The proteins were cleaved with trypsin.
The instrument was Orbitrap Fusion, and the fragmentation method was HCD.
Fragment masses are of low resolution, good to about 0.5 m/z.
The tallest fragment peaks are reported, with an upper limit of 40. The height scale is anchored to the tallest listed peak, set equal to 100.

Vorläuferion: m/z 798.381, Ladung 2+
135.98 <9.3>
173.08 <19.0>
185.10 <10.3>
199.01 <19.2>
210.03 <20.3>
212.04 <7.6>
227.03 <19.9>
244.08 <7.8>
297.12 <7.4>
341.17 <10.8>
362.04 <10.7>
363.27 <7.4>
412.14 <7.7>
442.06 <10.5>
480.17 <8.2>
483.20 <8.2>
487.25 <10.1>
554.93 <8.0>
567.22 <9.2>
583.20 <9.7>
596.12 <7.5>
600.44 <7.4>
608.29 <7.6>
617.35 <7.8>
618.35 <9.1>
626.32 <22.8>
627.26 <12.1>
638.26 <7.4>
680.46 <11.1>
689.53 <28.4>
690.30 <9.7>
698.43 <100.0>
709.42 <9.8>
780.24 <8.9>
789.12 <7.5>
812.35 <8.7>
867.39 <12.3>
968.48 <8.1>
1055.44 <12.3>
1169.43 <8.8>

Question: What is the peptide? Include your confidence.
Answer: SLPENSTASAASAFDK
Certainty: confident

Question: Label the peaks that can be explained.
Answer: 173.08: a2+ | 244.08: y2-H2O+ | 480.17: y4+ | 567.22: y5+ | 600.44: a6+ | 638.26: y6+ | 698.43: y14++ | 709.42: y7+ | 867.39: y9+ | 968.48: y10+ | 1055.44: y11+ | 1169.43: y12+

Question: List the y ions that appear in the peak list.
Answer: y4, y5, y6, y7, y9, y10, y11, y12 and y14.

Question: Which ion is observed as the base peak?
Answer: That peak, m/z 698.43, is y14++: the last 14 residues (PENSTASAASAFDK), charge 2+.

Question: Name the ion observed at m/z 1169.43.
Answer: The peak at m/z 1169.43 belongs to y12+, i.e. the last 12 residues (NSTASAASAFDK), charge 1+.